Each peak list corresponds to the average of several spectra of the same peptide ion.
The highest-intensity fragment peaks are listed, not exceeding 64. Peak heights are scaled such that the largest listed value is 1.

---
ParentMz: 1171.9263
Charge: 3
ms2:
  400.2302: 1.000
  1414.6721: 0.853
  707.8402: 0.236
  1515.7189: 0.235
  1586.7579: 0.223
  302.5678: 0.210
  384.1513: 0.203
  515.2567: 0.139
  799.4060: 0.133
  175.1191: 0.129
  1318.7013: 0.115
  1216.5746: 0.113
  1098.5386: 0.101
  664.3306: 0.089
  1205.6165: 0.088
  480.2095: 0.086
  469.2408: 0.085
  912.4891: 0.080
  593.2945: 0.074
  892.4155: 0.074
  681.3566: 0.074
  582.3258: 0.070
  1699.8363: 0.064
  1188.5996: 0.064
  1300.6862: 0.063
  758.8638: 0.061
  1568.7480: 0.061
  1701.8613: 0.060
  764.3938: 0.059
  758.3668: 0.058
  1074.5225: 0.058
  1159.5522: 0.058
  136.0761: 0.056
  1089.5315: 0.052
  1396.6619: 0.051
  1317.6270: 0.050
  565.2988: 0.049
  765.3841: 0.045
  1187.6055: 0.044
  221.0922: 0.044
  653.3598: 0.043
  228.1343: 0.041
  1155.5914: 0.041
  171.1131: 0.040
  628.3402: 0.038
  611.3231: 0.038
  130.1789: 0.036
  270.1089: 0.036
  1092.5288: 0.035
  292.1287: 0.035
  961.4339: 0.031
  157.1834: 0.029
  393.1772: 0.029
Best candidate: GYATGSAGNLSLLLPDGNLLATPTGSC[Carbamidomethyl]LGNLDPQR, probability 0.99
Bonds covered: 20 of 34; Species: Escherichia coli; Stretches of unproven order: G1-Y2, G5-L10, S11-L12, P15-L19, S26-C27, G29-N30, P33-Q34
Peak annotations:
ion	m/z
imm. Y	136.0761
internal LG	171.1131
y(1)	175.1191
b(2)	221.0922
internal NL	228.1343
internal PDG	270.1089
b(3)	292.1287
internal PDGN	384.1513
b(4)	393.1772
y(3)	400.2302
y(4)	515.2567
y(5)	628.3402
y(13)(2+)	707.8402
y(14)(2+)	758.3668
y(14)(2+) isotope	758.8638
y(7)	799.4060
b(10)	892.4155
y(8)	912.4891
b(11)-H2O	961.4339
b(12)-H2O	1074.5225
y(21)-H2O(2+)	1089.5315
b(12)	1092.5288
y(21)(2+)	1098.5386
y(10)	1159.5522
b(13)-H2O	1187.6055
b(13)-NH3	1188.5996
b(13)	1205.6165
y(11)	1216.5746
b(14)-H2O	1300.6862
y(12)	1317.6270
b(14)	1318.7013
y(13)-H2O	1396.6619
y(13)	1414.6721
y(14)	1515.7189
y(15)-H2O	1568.7480
y(15)	1586.7579
y(16)	1699.8363

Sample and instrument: The sample was obtained from Escherichia coli. Fragmentation technique: HCD.